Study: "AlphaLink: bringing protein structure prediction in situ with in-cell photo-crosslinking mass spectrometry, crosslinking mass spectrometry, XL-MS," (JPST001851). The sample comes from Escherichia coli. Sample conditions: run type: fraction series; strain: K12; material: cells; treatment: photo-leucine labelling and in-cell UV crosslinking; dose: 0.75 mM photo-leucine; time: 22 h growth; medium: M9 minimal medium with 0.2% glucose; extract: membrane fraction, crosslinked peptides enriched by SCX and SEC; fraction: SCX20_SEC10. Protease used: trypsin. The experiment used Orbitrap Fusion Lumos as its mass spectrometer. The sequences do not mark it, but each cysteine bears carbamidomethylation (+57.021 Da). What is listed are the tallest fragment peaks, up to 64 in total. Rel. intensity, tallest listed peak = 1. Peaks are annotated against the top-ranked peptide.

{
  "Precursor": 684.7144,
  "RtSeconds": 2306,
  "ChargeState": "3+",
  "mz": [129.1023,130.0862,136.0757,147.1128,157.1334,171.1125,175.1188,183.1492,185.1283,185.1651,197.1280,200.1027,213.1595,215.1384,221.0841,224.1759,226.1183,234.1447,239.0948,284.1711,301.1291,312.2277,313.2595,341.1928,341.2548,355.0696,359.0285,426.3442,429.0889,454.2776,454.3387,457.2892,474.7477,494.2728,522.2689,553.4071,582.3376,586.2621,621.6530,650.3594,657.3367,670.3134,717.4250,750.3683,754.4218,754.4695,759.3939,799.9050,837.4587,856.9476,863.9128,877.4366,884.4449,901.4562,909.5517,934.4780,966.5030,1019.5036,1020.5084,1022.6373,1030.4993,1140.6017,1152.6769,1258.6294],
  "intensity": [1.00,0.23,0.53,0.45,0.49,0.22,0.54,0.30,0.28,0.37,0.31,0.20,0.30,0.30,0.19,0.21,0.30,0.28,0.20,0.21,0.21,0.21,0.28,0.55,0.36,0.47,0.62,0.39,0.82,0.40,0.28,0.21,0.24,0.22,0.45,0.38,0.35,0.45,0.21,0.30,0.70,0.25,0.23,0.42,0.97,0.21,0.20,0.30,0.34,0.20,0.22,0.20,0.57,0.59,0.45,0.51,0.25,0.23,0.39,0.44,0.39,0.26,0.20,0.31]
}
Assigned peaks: y1 +K 147.1128, y2 +H 284.1711, y3 +G 341.1928, y4 +L 454.2776, y5 +Q 582.3376, y7 +AT 754.4218, y8 +M(ox) 901.4562, y9 +E 1030.4993, y16^2 750.3683, y17^2 +V 799.9050, b3 +KIV 341.2548, b4 +I 454.3387, b5 +V 553.4071, b11 909.5517, b12 +L 1022.6373, y1-H2O 129.1023, y1-NH3 130.0862, y8-CH4SO 837.4587, y9-CH4SO 966.5030, b2-H2O 224.1759, a3 313.2595, a4 426.3442, internal-VIV 312.2277
Putative peptide: KIVIVGGGAGGLEM(ox)ATQLGHK, probability 0.99
Theoretical neutral mass: 2051.1197 Da | Matched intensity: 41% | Protein: Type II NADH:quinone oxidoreductase (ndh, P00393) | Position in protein: 7-27 | Organism: Escherichia coli | Residues the ladder does not order: K1-V3, G6-G11, A15-T16